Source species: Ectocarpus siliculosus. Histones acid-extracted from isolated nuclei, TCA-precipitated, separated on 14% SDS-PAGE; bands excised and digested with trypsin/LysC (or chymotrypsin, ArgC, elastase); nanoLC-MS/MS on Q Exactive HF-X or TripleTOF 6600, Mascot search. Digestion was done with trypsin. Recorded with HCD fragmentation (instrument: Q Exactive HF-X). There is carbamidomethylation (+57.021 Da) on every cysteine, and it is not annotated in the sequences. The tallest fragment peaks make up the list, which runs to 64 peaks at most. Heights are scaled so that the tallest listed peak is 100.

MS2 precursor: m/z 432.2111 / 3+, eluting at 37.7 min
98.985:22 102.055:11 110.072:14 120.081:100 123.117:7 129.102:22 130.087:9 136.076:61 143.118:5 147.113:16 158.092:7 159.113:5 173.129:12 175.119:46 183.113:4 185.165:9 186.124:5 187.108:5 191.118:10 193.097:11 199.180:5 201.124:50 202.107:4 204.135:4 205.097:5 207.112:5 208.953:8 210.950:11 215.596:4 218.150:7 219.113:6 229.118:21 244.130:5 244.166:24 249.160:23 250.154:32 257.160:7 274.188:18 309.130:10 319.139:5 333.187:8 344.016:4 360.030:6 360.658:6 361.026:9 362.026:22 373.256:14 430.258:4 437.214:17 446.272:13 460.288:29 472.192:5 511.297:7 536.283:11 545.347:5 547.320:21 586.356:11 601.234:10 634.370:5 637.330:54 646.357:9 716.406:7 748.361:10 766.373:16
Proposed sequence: GNHYEFSSVVR
Match confidence: 0.99
Precursor mass error: +1.0 ppm; Intensity explained: 38%; From protein: Uncharacterized protein (Esi_0007_0107, D8LS34); Protein positions: 82-92; Neutral mass: 1293.611 Da; Residues whose order the peaks leave open: G1-H3
Explained peaks: {"Imm-F": 120.081, "Imm-Y": 136.076, "y_1": 175.119, "y_4": 460.288, "y_5": 547.320, "y_2": 274.188, "y_3": 373.256, "Imm-H": 110.072, "Imm-E": 102.055, "b_5": 601.234, "b_3": 309.130, "y_2-NH3": 257.160, "y_1-NH3": 158.092, "b_4": 472.192}